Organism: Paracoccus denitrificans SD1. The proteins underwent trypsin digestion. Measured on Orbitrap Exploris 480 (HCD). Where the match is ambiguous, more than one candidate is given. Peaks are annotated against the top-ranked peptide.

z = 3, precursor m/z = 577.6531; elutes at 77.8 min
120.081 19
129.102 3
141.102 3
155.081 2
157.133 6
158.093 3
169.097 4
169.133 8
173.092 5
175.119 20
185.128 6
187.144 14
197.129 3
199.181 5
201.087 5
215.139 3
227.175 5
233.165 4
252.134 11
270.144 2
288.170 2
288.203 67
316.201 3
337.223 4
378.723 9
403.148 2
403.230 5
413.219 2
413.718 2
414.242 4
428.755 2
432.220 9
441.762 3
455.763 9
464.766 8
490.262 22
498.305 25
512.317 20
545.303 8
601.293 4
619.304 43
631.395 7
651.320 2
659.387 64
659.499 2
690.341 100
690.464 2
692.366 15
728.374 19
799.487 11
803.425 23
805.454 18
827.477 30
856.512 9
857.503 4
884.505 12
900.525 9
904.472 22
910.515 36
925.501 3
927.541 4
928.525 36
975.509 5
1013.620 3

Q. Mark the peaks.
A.
- y1+, 175.119
- y2+, 288.203
- y3+, 403.230
- y4+, 490.262
- y5+, 619.304
- y6+, 690.341
- y7+, 803.425
- y8+, 904.472
- y9+, 975.509
- b4+, 512.317
- b5+, 659.387
- b6++, 378.723
- b7+, 827.477
- b7++, 414.242
- b8+, 928.525
- b8++, 464.766
- y1-NH3+, 158.093
- y5-H2O+, 601.293
- b8-H2O+, 910.515
- b8-H2O++, 455.763
- a5+, 631.395
- a7+, 799.487
- a8+, 900.525
- int PA-CO, 141.102
- int AT-H2O, 155.081
- int IA-CO, 157.133
- int PA, 169.097
- int AT, 173.092
- int IA, 185.128
- int TI-CO, 187.144
- int TI-H2O, 197.129
- int AE, 201.087
- int TI, 215.139
- int PAT-H2O, 252.134
- int PAT, 270.144
- int AESD, 403.148
- imm(F), 120.081

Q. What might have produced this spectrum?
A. IRLEFPATIAESDLR (0.99)

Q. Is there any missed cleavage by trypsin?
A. Count: 1. Location: after R2.

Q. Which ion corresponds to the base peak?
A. Ion y6+ is the peak at m/z 690.341: the last 6 residues (AESDLR), charge 1+.

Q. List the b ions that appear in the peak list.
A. b4, b5, b6, b7 and b8.

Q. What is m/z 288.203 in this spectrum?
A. Ion y2+ is the peak at m/z 288.203: the last 2 residues (LR), charge 1+.